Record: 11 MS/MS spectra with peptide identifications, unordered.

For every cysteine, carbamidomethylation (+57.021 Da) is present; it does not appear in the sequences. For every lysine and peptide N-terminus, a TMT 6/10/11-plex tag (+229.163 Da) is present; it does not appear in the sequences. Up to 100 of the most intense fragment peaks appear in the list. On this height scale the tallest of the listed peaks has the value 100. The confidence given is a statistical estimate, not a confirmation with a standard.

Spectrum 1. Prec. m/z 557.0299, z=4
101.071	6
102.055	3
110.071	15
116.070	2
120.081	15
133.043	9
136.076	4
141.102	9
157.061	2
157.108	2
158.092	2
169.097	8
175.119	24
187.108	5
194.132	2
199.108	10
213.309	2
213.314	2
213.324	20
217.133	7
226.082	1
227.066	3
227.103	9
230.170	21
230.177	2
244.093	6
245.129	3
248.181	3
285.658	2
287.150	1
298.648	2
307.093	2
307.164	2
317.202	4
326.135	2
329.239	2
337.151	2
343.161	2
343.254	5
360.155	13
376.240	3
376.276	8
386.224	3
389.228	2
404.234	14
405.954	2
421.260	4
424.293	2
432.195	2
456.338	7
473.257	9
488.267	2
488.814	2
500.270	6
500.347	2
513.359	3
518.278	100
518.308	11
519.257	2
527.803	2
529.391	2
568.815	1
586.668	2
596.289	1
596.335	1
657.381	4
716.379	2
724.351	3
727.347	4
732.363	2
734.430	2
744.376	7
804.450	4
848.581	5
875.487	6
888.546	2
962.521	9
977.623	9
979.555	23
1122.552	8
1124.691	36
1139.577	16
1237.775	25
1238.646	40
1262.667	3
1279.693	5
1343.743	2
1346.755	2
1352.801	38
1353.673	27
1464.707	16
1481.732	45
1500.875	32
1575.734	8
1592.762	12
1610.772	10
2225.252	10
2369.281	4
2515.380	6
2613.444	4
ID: SSNPEQDVCSAFRPFVR
Confidence: 0.99
Other contenders: nothing close
PTMs: only the fixed ones
Elemental formula: C93[13C]4H150N27[15N]O30S
Order not shown by the fragments: S10-R13, F15-V16
Explained peaks: b3 (518.28), y12 (1481.73), y10 (1238.65), y11 (1353.67), y1 (175.12), y8 (979.56), cleaved tag (230.17), y12-NH3 (1464.71), y9 (1139.58), F immonium (120.08), b2 (404.23), y13-H2O (1592.76), y4 (518.31), int. PE-CO (199.11), y13 (1610.77), C(cam) immonium (133.04), y8-NH3 (962.52), int. PE (227.10), y9-NH3 (1122.55), int. PF-CO (217.13), b5 (744.38), int. QD (244.09), y7-NH3 (875.49), Q immonium (101.07), b3-H2O (500.27), y6-NH3 (804.45), b1 (317.20), y5-NH3 (657.38), b5-NH3 (727.35), y3 (421.26), a2 (376.24), E immonium (102.06), b2-H2O (386.22), int. PF (245.13), y1-NH3 (158.09), y12-H2O 2+ (732.36), int. QDV (343.16), a5 (716.38), y1-H2O (157.11)

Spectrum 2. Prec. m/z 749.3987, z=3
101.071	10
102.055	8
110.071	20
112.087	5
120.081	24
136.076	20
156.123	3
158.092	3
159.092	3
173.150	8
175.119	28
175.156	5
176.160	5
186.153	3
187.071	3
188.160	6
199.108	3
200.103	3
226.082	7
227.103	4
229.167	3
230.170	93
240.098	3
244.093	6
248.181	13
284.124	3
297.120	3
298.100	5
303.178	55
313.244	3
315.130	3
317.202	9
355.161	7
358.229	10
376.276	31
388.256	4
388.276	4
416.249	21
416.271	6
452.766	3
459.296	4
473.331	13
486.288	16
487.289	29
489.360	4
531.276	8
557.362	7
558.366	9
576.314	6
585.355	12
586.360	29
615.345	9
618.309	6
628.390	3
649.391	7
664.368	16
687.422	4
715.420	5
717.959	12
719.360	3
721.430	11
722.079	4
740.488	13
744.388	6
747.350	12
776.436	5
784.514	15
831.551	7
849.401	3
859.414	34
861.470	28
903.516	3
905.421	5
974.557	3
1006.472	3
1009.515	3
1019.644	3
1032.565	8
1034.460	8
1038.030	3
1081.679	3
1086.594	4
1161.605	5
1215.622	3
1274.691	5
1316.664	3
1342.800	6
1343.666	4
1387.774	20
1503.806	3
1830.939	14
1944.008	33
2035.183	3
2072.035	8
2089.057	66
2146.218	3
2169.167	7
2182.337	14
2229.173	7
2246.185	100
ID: WAQEDLLEEQKDGAR
Confidence: 0.99
Other contenders: nothing close
PTMs: only the fixed ones
Elemental formula: C92[13C]8H158N24[15N]2O32
Order not shown by the fragments: Q10-D12, G13-A14
Explained peaks: p (2246.19), cleaved tag (230.17), y3 (303.18), b5 (859.41), b12 (1944.01), b2 (487.29), y1 (175.12), b1 (416.25), y10 (1387.77), y14 (1830.94), Q immonium (101.07), b3 (615.35), y7 (1032.57), E immonium (102.06), b4 (744.39), int. DGA (244.09), y8 (1161.61), y9 (1274.69), R-NH3 immonium (112.09), a1 (388.26), b9 (1343.67), a2 (459.30), W immonium (159.09), y6 (903.52), y1-NH3 (158.09)

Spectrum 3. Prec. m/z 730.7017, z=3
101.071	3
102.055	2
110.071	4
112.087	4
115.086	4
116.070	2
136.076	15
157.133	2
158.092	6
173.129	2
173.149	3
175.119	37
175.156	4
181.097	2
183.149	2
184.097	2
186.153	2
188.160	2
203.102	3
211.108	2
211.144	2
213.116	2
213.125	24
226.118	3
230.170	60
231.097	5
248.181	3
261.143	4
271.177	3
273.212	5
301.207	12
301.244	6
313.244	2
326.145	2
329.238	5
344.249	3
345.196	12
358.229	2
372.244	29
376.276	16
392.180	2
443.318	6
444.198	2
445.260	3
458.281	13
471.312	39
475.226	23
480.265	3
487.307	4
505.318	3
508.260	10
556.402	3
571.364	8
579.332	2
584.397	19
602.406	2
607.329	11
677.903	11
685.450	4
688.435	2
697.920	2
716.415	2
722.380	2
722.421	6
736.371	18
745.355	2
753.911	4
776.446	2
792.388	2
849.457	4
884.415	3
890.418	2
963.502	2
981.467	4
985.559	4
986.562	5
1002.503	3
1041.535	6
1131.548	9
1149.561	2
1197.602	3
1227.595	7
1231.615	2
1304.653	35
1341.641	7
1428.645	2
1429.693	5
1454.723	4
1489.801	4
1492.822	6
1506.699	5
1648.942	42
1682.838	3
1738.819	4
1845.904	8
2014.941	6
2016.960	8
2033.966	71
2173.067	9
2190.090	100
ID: DYVEINGEKYCGER
Confidence: 0.99
Other contenders: nothing close
PTMs: only the fixed ones
Elemental formula: C89[13C]8H150N22[15N]2O31S
Order not shown by the fragments: G7-E8, Y10-C11, G12-E13
Explained peaks: p (2190.09), cleaved tag (230.17), y1 (175.12), b4 (736.37), Y immonium (136.08), b1 (345.20), b3 (607.33), b2 (508.26), b8-H2O (1131.55), y13 (1845.90), y9 (1341.64), y8 (1227.60), y6 (1041.54), y1-NH3 (158.09), b9 2+ (753.91), R-NH3 immonium (112.09), b5 (849.46), b9-NH3 (1489.80), y10 (1454.72), y12 (1682.84), b7-H2O (1002.50), a2 (480.27), a3 (579.33), b6 (963.50), b8 (1149.56), E immonium (102.06), y11 2+ (792.39), int. YVE (392.18), y3 2+ (181.10)

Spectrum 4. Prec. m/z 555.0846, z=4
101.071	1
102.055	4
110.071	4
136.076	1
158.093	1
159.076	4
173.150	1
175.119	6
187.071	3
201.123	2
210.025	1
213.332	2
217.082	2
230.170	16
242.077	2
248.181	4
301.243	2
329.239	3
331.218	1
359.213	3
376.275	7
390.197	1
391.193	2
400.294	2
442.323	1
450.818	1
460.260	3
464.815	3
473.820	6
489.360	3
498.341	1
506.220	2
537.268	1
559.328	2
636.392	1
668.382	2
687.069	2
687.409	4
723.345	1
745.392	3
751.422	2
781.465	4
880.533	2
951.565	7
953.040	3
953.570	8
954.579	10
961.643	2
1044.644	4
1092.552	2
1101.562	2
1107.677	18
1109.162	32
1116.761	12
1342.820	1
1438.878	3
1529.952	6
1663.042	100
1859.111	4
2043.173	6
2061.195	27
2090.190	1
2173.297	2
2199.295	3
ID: ETVEGLQDKLNKR
Confidence: 0.90
Other contenders: nothing close
PTMs: only the fixed ones
Elemental formula: C88[13C]12H172N23[15N]3O29
Order not shown by the fragments: L6-D8, K9-K12
Explained peaks: p 2+ (1109.16), cleaved tag (230.17), y5 (1116.76), y9 (1529.95), y1 (175.12), y12 (1859.11), E immonium (102.06), b5 (745.39), b2 (460.26), b1 (359.21), b3 (559.33), b8 (1101.56), y7-NH3 (1342.82), Q immonium (101.07), a1 (331.22), y1-NH3 (158.09)

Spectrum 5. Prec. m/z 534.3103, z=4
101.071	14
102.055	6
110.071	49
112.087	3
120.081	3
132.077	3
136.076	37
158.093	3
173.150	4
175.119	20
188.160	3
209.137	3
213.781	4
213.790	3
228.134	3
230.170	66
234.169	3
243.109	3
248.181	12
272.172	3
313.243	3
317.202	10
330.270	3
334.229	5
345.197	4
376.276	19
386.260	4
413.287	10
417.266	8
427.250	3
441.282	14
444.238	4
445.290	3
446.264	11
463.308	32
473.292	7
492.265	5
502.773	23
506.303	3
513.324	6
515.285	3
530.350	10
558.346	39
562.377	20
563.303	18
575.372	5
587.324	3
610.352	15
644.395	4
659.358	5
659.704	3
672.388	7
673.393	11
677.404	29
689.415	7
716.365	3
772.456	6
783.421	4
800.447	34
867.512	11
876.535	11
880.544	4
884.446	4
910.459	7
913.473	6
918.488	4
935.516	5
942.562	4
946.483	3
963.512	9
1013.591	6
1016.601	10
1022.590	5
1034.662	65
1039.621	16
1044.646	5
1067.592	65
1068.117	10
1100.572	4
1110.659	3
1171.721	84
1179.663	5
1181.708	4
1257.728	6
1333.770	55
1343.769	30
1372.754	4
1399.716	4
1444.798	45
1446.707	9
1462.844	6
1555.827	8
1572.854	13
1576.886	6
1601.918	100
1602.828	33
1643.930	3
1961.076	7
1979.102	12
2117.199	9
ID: SQLNQYHKDVSK
Confidence: 0.99
Other contenders: nothing close
PTMs: only the fixed ones
Elemental formula: C86[13C]12H159N22[15N]3O27
Order not shown by the fragments: Q2-L3
Explained peaks: y6 (1171.72), cleaved tag (230.17), y5 (1034.66), H immonium (110.07), b3 (558.35), Y immonium (136.08), b5 (800.45), y2 (463.31), y4 (677.40), y3 (562.38), y1 (376.28), int. HKD (610.35), Q immonium (101.07), b9 (1572.85), b1 (317.20), a3 (530.35), b6 (963.51), b9-NH3 (1555.83), a2 (417.27), b4 (672.39), a5 (772.46), y9 (1576.89), y8 (1462.84), a6 (935.52), a4 (644.40), b5-NH3 (783.42), b7 (1100.57), b6-NH3 (946.48), b2-H2O (427.25)

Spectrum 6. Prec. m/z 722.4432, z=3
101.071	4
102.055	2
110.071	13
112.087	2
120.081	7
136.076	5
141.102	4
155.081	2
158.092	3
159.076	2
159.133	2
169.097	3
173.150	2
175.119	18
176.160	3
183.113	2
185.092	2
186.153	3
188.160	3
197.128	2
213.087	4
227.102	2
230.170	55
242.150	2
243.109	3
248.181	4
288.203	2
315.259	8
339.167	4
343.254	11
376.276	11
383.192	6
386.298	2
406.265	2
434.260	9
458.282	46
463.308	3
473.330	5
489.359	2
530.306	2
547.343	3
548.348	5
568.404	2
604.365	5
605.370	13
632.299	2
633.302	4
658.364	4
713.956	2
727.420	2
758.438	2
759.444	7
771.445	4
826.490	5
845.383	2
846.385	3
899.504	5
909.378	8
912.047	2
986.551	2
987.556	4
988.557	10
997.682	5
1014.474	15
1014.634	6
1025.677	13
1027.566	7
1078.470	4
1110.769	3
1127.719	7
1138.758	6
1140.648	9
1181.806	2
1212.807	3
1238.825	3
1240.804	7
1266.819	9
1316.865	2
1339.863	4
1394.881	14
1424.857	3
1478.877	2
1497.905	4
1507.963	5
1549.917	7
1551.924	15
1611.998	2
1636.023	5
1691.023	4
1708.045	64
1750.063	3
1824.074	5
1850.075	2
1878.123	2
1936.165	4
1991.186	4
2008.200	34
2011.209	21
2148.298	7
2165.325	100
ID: LDPLKLQQLQNQIR
Confidence: 0.99
Other contenders: nothing close
PTMs: only the fixed ones
Elemental formula: C91[13C]8H171N25[15N]2O26
Order not shown by the fragments: P3-L4
Explained peaks: p (2165.33), y12 (1708.05), cleaved tag (230.17), b2 (458.28), y1 (175.12), b8 (1394.88), b5 (1025.68), b1 (343.25), y9 (1140.65), b7 (1266.82), a1 (315.26), y8 (1027.57), b6 (1138.76), b9 (1507.96), a5 (997.68), y7 (899.50), b10 (1636.02), y6 (771.45), Q immonium (101.07), y10 (1497.91), y5 (658.36), y12-NH3 (1691.02), y1-NH3 (158.09), b11 (1750.06), a6 (1110.77), a7 (1238.83), int. PLK (568.40), y2 (288.20), y4 (530.31), b12 (1878.12), y13 2+ (912.05), R-NH3 immonium (112.09)

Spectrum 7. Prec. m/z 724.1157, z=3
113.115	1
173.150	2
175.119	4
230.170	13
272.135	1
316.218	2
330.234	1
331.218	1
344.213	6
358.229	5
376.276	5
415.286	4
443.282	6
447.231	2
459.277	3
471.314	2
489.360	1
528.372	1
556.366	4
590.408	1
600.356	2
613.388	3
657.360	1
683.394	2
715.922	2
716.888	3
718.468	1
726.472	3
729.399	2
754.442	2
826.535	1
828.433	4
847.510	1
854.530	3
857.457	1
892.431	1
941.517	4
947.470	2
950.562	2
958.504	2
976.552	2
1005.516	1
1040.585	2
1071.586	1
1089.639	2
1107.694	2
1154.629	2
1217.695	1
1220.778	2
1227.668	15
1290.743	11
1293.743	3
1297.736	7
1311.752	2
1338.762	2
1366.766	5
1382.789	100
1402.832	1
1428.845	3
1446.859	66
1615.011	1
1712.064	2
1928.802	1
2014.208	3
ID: TQPPPKLPVGPSHK
Confidence: 0.90
Other contenders: nothing close
PTMs: only the fixed ones
Elemental formula: C92[13C]12H171N22[15N]3O24
Order not shown by the fragments: P4-K6, P8-V9, G10-H13
Explained peaks: cleaved tag (230.17), y1 (376.28), b2 (459.28), y7 (950.56), y12 (1712.06), b7 (1220.78), b6 (1107.69), y5 (754.44), b1 (331.22), y11 (1615.01)

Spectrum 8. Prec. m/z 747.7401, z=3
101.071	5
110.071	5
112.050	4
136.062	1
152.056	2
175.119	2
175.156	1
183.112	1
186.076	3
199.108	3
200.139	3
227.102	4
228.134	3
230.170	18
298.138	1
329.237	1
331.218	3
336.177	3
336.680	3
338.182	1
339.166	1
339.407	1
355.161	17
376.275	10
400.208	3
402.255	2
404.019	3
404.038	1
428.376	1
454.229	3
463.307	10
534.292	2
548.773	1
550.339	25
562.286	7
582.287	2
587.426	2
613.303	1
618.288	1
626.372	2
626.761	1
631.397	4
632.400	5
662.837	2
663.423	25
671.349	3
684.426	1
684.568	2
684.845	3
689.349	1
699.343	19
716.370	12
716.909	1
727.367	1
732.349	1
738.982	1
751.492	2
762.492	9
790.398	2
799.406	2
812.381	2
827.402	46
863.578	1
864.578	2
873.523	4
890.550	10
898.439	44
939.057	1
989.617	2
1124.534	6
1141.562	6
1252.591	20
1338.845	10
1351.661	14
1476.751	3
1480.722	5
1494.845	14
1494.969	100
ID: TACHQAPEQVQVLSSK
Confidence: 0.99
Other contenders: nothing close
PTMs: only the fixed ones
Elemental formula: C90[13C]8H163N25[15N]2O30S
Order not shown by the fragments: P7-E8
Explained peaks: b5 (827.40), b6 (898.44), y4 (663.42), y3 (550.34), b9 (1252.59), b4 (699.34), cleaved tag (230.17), int. PEQ (355.16), b10 (1351.66), y1 (376.28), y2 (463.31), y6 (890.55), y5 (762.49), b3 (562.29), b8 (1124.53), Q immonium (101.07), H immonium (110.07), int. PE (227.10), y6-NH3 (873.52), int. QV (228.13), a4 (671.35), int. PEQV (454.23), int. QV-CO (200.14), int. PE-CO (199.11), b1 (331.22), y7 (989.62), b2 (402.26), a3 (534.29), int. PEQVQ (582.29), a5 (799.41), int. APE (298.14), b9-NH3 2+ (618.29)

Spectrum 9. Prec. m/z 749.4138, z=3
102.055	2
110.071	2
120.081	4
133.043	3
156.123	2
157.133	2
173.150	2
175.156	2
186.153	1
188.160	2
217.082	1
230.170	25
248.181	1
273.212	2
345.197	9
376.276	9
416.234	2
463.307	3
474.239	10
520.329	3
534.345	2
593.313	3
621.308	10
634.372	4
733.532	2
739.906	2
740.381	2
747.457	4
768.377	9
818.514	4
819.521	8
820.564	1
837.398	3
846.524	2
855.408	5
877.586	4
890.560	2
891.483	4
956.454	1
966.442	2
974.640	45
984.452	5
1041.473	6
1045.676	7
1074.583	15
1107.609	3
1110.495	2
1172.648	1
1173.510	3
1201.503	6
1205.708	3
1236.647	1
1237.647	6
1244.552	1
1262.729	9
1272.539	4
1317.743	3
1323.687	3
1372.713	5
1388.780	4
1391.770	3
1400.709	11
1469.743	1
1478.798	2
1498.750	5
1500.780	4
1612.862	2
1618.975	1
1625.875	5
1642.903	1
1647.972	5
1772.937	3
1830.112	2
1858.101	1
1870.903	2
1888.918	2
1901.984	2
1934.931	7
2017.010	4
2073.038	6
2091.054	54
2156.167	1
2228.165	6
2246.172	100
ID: ADKEGDYYVLNGSK
Confidence: 0.90
Other contenders: nothing close
PTMs: only the fixed ones
Elemental formula: C92[13C]12H163N20[15N]3O31
Order not shown by the fragments: A1-D2, K3-D6
Explained peaks: cleaved tag (230.17), b6 (1074.58), b8 (1400.71), y1 (376.28), b7 (1237.65), a8 (1372.71), y4 (634.37), y5 (747.46), y3 (520.33), y2 (463.31), a1 (273.21), E immonium (102.06), b10 (1612.86), b2 (416.23), y6 (846.52), y8 (1172.65)

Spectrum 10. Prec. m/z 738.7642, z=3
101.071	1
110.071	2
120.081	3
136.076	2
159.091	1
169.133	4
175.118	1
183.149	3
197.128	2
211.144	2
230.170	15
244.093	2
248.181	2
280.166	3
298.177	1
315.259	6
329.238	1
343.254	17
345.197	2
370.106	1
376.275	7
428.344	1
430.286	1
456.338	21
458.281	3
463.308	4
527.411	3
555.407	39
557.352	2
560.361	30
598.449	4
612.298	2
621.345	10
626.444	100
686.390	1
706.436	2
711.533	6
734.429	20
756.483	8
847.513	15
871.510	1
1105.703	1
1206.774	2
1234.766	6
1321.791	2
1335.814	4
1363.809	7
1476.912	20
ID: DLYLIPLSAQDPVPSK
Confidence: 0.99
Other contenders: nothing close
PTMs: only the fixed ones
Elemental formula: C97[13C]8H170N20[15N]2O29
Order not shown by the fragments: P6-Q10, P12-V13
Explained peaks: y3 (560.36), b4 (734.43), b5 (847.51), cleaved tag (230.17), b3 (621.35), y5 (756.48), y1 (376.28), y2 (463.31), int. PLS-H2O (280.17), b2 (458.28), Y immonium (136.08), a4 (706.44), int. PLSAQD (612.30), b1 (345.20), int. PLS (298.18), Q immonium (101.07), y6 (871.51), a2 (430.29)

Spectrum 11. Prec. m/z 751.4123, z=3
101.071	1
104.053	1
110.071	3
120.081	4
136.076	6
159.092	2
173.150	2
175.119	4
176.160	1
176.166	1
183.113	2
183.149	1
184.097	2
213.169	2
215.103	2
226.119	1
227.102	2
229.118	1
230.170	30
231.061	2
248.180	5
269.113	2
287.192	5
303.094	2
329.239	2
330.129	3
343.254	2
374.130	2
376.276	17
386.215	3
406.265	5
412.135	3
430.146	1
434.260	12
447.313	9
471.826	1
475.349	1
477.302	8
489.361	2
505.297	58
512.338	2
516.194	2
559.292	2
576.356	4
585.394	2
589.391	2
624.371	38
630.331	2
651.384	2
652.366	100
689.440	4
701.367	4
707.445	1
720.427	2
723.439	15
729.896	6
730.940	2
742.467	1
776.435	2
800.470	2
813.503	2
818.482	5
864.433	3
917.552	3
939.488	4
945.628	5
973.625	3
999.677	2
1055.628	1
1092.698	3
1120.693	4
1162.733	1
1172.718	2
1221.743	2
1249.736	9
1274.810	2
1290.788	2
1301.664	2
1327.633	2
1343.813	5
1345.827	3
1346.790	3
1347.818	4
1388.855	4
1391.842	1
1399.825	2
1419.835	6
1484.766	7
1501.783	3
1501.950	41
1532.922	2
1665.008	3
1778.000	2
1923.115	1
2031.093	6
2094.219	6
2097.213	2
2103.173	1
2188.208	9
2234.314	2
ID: LKSWFEPLVEDM(+15.99)QR
Confidence: 0.90
Other contenders: nothing close
PTMs: oxidation on M12
Elemental formula: C97[13C]8H164N22[15N]2O28S
Order not shown by the fragments: K2-W4, L8-Q13
Explained peaks: cleaved tag (230.17), b6 (1249.74), a4 (945.63), y8-CH4SO (939.49), F immonium (120.08), b5 (1120.69), y1 (175.12), b7 (1346.79), b4 (973.63), a5 (1092.70), y3-CH4SO (386.22), a6 (1221.74), W immonium (159.09), b1 (343.25), Q immonium (101.07), M immonium (104.05)

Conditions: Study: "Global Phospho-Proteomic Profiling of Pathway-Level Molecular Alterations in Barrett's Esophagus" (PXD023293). Material from Homo sapiens was analysed. The protease used was trypsin. Acquisition instrument: Q Exactive HF-X. Fragment peaks have been charge-reduced to 1+ wherever their charge could be determined.